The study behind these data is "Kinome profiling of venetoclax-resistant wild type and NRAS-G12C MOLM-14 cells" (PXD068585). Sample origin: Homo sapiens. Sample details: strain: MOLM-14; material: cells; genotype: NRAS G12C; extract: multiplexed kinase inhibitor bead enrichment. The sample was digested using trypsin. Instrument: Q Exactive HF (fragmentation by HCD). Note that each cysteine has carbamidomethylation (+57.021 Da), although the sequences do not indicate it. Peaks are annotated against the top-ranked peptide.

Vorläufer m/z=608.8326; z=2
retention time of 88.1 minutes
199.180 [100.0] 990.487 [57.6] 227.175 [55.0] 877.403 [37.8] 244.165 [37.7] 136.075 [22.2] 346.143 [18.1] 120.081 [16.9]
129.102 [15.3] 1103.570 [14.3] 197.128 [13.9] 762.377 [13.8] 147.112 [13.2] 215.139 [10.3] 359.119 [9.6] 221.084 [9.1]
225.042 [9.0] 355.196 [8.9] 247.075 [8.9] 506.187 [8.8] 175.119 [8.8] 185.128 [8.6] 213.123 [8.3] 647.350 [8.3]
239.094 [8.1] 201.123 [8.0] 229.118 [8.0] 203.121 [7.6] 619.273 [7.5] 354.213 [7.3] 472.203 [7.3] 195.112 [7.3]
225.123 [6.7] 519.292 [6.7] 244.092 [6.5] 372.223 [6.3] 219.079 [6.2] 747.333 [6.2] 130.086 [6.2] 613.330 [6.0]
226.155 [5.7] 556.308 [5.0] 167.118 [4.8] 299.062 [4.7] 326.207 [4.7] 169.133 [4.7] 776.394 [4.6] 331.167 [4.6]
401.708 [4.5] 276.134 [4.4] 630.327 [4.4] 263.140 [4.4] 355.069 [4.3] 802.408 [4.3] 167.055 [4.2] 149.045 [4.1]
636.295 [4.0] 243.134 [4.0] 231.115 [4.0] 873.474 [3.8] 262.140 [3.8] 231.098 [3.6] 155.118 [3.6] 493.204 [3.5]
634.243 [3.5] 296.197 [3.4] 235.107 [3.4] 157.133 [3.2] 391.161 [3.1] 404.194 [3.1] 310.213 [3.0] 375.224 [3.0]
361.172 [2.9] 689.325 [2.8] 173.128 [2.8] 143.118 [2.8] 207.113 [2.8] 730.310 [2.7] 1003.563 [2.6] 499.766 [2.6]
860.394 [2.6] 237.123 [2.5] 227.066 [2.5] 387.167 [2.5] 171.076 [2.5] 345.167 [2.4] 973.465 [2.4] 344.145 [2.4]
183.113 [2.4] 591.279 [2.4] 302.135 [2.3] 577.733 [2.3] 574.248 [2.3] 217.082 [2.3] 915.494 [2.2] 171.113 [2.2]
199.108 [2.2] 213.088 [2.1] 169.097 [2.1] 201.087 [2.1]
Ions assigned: y1 +K 147.112, y2 +P 244.165, y3 +Q 372.223, y4 +F 519.292, y5 +Q 647.350, y6 +D 762.377, y7 +D 877.403, y8 +L 990.487, y9 +L 1103.570, b2 +IL 227.175, y1-H2O 129.102, y1-NH3 130.086, y2-H2O 226.155, y3-H2O 354.213, y3-NH3 355.196, y5-NH3 630.327, y8-NH3 973.465, a2 199.180, int(LD-CO) 201.123, int(LD) 229.118, int(DQ) 244.092, int(QF) 276.134, int(LDD) 344.145, int(DDQ) 359.119, int(DQF) 391.161, int(QFQ) 404.194, int(LDDQ) 472.203, int(DDQF) 506.187, immonium F 120.081
Peptide: ILLDDQFQPK (99%)
Modifications: none; Monoisotopic mass: 1215.6499 Da; Protein match: Interleukin-1 receptor-associated kinase 3 (IRAK3, Q9Y616); Neutral mass: 1215.651 Da; Peptide ends: one end was not made by the enzyme